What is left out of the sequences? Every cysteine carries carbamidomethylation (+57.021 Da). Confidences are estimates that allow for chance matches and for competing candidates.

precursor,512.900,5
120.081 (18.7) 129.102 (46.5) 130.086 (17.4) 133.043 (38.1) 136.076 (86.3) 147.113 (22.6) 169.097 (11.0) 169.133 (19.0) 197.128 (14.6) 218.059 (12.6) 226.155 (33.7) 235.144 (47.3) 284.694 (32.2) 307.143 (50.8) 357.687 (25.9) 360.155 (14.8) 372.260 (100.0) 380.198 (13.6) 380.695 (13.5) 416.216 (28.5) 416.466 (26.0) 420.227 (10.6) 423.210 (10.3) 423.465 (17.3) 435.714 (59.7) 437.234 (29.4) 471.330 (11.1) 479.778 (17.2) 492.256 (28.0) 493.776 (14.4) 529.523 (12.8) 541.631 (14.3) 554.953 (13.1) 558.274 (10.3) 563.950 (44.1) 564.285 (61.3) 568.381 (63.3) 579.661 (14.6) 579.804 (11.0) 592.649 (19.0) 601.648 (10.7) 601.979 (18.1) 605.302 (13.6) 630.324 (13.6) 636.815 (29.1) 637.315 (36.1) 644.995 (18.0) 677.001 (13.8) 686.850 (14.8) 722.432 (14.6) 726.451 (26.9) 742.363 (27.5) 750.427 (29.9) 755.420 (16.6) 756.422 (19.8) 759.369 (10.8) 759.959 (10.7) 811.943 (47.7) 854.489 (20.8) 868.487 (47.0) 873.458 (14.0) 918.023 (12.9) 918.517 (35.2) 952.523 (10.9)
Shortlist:
1) CGSVTVRLIPAPRGTGIVSAPVPKK (0.90)
Modified residues: only the fixed ones | Chemical formula: C113H198N34O31S | Monoisotopic mass: 2559.4683 Da | Cleavages seen: 11 of 24 | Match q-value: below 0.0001 | Source protein: Small ribosomal subunit protein uS5 (LOC113507345, A0A7E5WYR8) | Residues: 178-202 | Species: Trichoplusia ni | Observed mass: 2559.464 Da
Annotation:
- y1-H2O, 129.102
- y1-NH3, 130.086
- a1, 133.043
- y1, 147.113
- b2, 218.059
- y5^2, 284.694
- y3, 372.260
- b7^2, 380.695
- b8^2, 437.234
- y4, 471.330
- b9^2, 493.776
- b16^3, 541.631
- y5, 568.381
- y7, 726.451
- b7-H2O, 742.363
- b16^2, 811.943
- b17^2, 868.487
- b8, 873.458
- b18^2, 918.023
- b19-H2O^2, 952.523

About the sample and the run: Organism of origin: Trichoplusia ni. Sample conditions: strain: High Five cells; material: purified recombinant human UBR4/KCMF1/CALM1 complex with copurified insect proteins; extract: HisTrap affinity and size-exclusion purification. Peptides were produced with trypsin as the protease. Run on Orbitrap Exploris 480, fragmented with HCD.